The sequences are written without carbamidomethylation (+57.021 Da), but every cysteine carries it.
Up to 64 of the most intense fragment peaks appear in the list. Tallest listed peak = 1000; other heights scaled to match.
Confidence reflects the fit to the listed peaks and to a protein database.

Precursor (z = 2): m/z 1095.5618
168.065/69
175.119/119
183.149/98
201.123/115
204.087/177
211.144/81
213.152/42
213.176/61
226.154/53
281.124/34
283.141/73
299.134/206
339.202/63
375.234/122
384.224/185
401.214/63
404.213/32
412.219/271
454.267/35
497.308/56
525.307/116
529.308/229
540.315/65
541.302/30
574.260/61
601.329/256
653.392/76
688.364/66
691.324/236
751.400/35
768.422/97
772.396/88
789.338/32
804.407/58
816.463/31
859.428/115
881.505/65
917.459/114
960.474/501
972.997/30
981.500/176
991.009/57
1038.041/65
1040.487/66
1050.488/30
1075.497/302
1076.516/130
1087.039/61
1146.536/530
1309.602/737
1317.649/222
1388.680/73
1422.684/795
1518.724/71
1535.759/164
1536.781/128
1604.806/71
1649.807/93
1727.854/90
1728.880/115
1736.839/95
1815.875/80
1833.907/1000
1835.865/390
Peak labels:
* 175.119 = y1 +R
* 375.234 = y3 +SL
* 601.329 = y5 +PE
* 772.396 = y7 +GN
* 859.428 = y8 +S
* 960.474 = y9 +T
* 1075.497 = y10 +D
* 1146.536 = y11 +A
* 1309.602 = y12 +Y
* 1422.684 = y13 +L
* 1535.759 = y14 +I
* 1649.807 = y15 +N
* 1736.839 = y16 +S
* 1833.907 = y17 +P
* 917.459 = y17²⁺
* 981.500 = y18²⁺ +K
* 1038.041 = y19²⁺ +L
* 454.267 = b4
* 541.302 = b5 +S
* 768.422 = b7 +NI
* 881.505 = b8 +L
* 1815.875 = b17
* 1518.724 = y14-NH3
* 972.997 = y18-NH3²⁺
* 339.202 = b3-H2O
* 751.400 = b7-NH3
* 201.123 = a2
* 1087.039 = precursor-NH3²⁺
* 226.154 = internal KP
* 281.124 = internal PSN-H2O
* 299.134 = internal PSN
* 412.219 = internal PSNI
* 688.364 = internal PSNILY
Best match: DLKPSNILYADTSGNPESLR
Assignment confidence: 90%
Modifications: none; Precursor mass error: +5.8 ppm; Protein match: Ribosomal protein S6 kinase (DPMN_046043, A0A9D4I1X2); Organism: Dreissena polymorpha; Stretches of unproven order: G14-N15, P16-E17, S18-L19

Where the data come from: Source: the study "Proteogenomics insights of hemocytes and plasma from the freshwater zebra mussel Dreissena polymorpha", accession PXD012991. Sampled organism(s): Dreissena polymorpha. Proteins were cut into peptides with trypsin. Run on Q Exactive.